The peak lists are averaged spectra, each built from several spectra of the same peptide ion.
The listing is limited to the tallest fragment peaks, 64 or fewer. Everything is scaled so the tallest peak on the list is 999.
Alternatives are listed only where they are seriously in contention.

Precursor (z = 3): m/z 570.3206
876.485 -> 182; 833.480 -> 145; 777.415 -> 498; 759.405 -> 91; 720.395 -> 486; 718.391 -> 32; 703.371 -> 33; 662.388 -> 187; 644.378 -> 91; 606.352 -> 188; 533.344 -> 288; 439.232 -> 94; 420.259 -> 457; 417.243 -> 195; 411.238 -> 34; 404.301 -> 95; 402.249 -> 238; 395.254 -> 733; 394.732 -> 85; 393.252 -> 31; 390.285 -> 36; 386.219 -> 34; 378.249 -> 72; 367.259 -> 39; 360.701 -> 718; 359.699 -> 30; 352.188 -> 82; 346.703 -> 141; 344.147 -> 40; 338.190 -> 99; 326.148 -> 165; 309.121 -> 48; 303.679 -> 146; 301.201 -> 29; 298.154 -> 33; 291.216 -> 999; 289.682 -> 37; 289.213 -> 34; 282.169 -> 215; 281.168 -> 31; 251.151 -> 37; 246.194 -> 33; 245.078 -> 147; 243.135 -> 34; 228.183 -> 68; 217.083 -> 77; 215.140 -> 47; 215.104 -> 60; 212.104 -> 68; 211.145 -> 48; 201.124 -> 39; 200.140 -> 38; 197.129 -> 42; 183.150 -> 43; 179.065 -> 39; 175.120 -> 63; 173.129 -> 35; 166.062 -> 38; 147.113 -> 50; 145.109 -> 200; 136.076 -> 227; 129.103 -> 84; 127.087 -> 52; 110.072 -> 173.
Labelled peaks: Imm-H (110.072) | tag ion (145.109) | int. IP-28 (183.150) | int. IP (211.145) | int. PN (212.104) | int. VD (215.104) | int. EL-28 (215.140) | int. DE-28 (217.083) | int. EL (243.135) | int. DE (245.078) | b1 (282.169) | y1 (291.216) | b4^2 (303.679) | int. PNN (326.148) | int. VDE (344.147) | b5-17^2 (352.188) | b5^2 (360.701) | a2 (367.259) | b2 (395.254) | y2-18 (402.249) | b6^2 (417.243) | y2 (420.259) | int. IPNN (439.232) | y3 (533.344) | b4 (606.352) | y4-18 (644.378) | y4 (662.388) | b5-17 (703.371) | b5 (720.395) | y5-18 (759.405) | y5 (777.415) | b6 (833.480) | y6 (876.485)
Candidates: {"[iTRAQ4plex]-HIPNNLVDELEK[iTRAQ4plex]": "99%"}
Modifications: an iTRAQ 4-plex tag on the N-terminus and an iTRAQ 4-plex tag on K12; Elemental formula: C70[13C]6H125N19[15N]2O23; Monoisotopic mass: 1707.9399 Da; Explained intensity: 81%; Protein's organism: Plasmodium falciparum; Order not fixed by the main ion series: P3-N4

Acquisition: Organism: Plasmodium falciparum. Precursors were fragmented using HCD.